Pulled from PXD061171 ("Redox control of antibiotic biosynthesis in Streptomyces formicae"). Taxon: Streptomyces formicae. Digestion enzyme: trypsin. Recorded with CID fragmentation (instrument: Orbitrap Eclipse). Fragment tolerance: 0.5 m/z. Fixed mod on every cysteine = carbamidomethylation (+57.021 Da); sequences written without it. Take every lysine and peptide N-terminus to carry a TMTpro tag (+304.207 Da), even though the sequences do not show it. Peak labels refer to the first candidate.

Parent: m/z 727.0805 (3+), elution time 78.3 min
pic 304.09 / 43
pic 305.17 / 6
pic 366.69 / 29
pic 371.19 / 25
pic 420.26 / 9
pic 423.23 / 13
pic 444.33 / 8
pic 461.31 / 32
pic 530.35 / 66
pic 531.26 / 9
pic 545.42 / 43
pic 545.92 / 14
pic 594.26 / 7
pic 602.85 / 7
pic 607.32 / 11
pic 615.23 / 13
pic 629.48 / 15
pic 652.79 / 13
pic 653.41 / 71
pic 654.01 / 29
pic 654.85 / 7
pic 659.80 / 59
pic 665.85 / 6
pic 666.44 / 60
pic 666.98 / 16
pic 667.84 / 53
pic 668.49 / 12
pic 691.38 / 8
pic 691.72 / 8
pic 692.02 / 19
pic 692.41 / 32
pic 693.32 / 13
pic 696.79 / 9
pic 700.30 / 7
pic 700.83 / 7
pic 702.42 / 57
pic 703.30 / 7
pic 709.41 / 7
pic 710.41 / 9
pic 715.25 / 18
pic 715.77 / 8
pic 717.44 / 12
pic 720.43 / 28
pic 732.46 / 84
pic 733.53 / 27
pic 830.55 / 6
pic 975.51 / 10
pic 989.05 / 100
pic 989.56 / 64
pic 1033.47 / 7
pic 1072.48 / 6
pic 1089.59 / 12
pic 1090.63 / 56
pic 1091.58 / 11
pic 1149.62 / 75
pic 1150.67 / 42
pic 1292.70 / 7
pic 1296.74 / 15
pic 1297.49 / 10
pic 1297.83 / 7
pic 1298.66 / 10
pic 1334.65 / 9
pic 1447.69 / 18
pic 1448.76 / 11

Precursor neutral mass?
Evaluating 3 × (m/z − 1.00728) gives 2178.220 Da.

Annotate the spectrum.
732.46: y4, 366.69: y4^2, 423.23: y5^2 +L, 1089.59: y7 +PF, 545.42: y7^2, 602.85: y8^2 +D, 653.41: y9^2 +T, 830.55: y13^2, 607.32: b3 +NTS, 720.43: b4 +L, 975.51: b7 +PGT, 1090.63: b8 +D, 1334.65: b10 +PF, 667.84: b10^2, 1447.69: b11 +L, 989.05: b13^2 +PK, 702.42: b4-H2O, 703.30: b4-H2O iso1, 733.53: y4 iso1, 1091.58: b8 iso1, 1448.76: b11 iso1

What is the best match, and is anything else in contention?
NTSLPGTDPFLPKPS
Reliability: confident, 99%